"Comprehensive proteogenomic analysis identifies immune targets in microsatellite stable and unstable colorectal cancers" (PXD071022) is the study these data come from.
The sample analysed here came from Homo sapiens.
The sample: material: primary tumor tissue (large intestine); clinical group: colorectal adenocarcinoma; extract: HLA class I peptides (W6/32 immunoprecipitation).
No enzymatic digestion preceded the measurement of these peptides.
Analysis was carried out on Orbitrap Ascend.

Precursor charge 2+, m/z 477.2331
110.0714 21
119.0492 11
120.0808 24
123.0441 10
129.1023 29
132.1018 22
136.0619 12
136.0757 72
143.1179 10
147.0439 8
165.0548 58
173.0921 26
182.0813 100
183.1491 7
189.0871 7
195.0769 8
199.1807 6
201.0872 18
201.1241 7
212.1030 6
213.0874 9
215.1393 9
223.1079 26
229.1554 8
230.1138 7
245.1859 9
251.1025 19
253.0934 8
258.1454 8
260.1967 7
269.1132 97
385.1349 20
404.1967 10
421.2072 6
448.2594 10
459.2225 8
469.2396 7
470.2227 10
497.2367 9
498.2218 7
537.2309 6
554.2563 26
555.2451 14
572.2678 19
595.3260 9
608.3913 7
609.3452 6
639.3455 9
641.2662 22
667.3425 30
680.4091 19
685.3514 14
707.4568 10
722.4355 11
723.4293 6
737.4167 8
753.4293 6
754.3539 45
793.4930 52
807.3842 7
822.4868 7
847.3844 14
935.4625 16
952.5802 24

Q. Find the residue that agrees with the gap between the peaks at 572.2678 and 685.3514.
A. The gap equals 113.0836 and corresponds to leucine or isoleucine (L/I), which has a residue mass of 113.0841.

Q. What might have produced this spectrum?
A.
  QTDGLGLSY, 0.99

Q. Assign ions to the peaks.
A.
136.08	Y immonium
182.08	y1
201.12	int. LS
212.10	b2-H2O
213.09	b2-NH3
230.11	b2
251.10	y2-H2O
258.15	int. GLS
269.11	y2
385.13	b4-NH3
421.21	y4-H2O
497.24	b5-H2O
498.22	b5-NH3
554.26	b6-H2O
555.25	b6-NH3
572.27	b6
667.34	b7-H2O
685.35	b7
807.38	y8-H2O

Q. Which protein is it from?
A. Gelsolin (GSN, P06396), residues 401 to 409.

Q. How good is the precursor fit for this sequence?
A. With a calculated m/z of 477.2324, the error comes to +1.5 ppm.